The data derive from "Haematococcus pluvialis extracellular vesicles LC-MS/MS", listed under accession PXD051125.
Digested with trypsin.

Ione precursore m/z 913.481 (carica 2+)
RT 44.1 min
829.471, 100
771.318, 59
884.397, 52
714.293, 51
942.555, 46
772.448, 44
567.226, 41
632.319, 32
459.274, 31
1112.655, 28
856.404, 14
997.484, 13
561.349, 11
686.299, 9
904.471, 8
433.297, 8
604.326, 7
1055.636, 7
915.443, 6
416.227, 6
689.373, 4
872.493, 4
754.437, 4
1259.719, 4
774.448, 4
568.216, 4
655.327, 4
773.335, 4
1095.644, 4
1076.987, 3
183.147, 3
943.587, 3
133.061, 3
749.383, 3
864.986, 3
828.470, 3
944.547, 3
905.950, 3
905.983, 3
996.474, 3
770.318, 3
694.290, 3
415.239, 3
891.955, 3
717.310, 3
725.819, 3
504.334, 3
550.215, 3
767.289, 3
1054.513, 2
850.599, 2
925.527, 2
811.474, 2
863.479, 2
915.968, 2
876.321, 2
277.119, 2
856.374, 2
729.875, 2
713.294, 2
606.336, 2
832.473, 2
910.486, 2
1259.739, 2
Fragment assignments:
y2 +GK[+229.1629]	433.30
y3 +A	504.33
y4 +G	561.35
y6 +PN	772.45
y7 +G	829.47
y7++	415.24
y8 +L	942.56
y9 +L	1055.64
y10 +G	1112.66
y11 +F	1259.74
b3 +[+229.1629]-GEC[+47.9847]	567.23
b4 +F	714.29
b5 +G	771.32
b6 +L	884.40
b7 +L	997.48
b8 +G	1054.51
y8-NH3	925.53
y10-NH3	1095.64
a4	686.30
a6	856.40
parent-H2O++	904.47
Peptide candidates:
- [+229.1629]-GEC[+47.9847]FGLLGPNGAGK[+229.1629] (highly likely, 90%)
PTMs: a TMT 6/10/11-plex tag on the N-terminus, trioxidation on C3 and a TMT 6/10/11-plex tag on K14 | Chemical formula: C73[13C]8H130N18[15N]2O25S | Calculated mass: 1824.9446 Da | Cleavages seen: 9 of 13 | Order not shown by the fragments: G1-C3, P9-N10, G13-K14